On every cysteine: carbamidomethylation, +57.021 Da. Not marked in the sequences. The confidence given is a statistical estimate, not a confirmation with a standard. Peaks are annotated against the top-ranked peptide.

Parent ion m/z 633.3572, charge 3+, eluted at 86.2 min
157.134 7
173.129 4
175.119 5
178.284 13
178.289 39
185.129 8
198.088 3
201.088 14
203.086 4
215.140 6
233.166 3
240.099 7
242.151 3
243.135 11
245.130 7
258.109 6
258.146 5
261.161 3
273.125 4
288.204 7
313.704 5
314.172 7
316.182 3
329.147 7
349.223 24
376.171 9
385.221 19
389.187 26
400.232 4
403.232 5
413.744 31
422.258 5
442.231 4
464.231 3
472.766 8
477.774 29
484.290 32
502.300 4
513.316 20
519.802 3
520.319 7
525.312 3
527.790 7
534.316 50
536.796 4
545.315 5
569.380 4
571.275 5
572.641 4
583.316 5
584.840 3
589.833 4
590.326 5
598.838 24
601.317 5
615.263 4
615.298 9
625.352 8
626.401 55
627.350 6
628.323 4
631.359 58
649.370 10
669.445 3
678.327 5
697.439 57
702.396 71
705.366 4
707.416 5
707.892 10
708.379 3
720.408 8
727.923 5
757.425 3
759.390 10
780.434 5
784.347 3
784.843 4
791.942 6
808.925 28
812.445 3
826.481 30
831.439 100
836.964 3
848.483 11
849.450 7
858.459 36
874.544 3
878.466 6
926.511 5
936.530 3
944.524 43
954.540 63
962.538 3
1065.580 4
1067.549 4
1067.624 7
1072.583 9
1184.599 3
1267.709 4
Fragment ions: 175.119 [y1+ +R] | 288.204 [y2+ +L] | 385.221 [y3+ +D[Dehydrated]] | 484.290 [y4+ +V] | 631.359 [y5+ +F] | 316.182 [y5++] | 702.396 [y6+ +A] | 831.439 [y7+ +E] | 944.524 [y8+ +L] | 472.766 [y8++] | 1072.583 [y9+ +Q] | 536.796 [y9++] | 601.317 [y10++ +E] | 400.232 [b4+] | 513.316 [b5+ +I] | 626.401 [b6+ +L] | 313.704 [b6++] | 697.439 [b7+ +A] | 349.223 [b7++] | 826.481 [b8+ +E] | 413.744 [b8++] | 954.540 [b9+ +Q] | 477.774 [b9++] | 1067.624 [b10+ +L] | 534.316 [b10++] | 598.838 [b11++ +E] | 1267.709 [b12+ +A] | 707.892 [b13++ +F] | 757.425 [b14++ +V] | 926.511 [y8-H2O+] | 527.790 [y9-H2O++] | 1184.599 [y10-NH3+] | 628.323 [y11-NH3++] | 936.530 [b9-H2O+] | 525.312 [b10-H2O++] | 589.833 [b11-H2O++] | 590.326 [b11-NH3++] | 625.352 [b12-H2O++] | 669.445 [a7+] | 627.350 [p-H2O+++] | 157.134 [LA-CO internal] | 185.129 [LA internal] | 201.088 [AE internal] | 215.140 [TI internal] | 240.099 [EQ-H2O internal] | 242.151 [QL internal] | 243.135 [LE internal] | 258.109 [EQ internal] | 314.172 [LAE internal] | 329.147 [AEQ internal] | 442.231 [LAEQ internal]
Assignment: RAATILAEQLEAFVD[Dehydrated]LR
Estimated confidence: 90%
Could also be: n/a
Modifications: dehydration on D15 | Formula: C85H140N24O25 | Precursor mass error: +4.0 ppm | Bonds covered: 13 of 16 | Neutral mass: 1897.050 Da

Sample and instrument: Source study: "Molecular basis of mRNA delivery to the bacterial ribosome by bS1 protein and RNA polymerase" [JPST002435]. Sample species: Escherichia coli. Experimental condition: fraction: peptide SEC fraction 8. The digest was prepared with trypsin. Instrument: Orbitrap Fusion Lumos; fragmentation: HCD.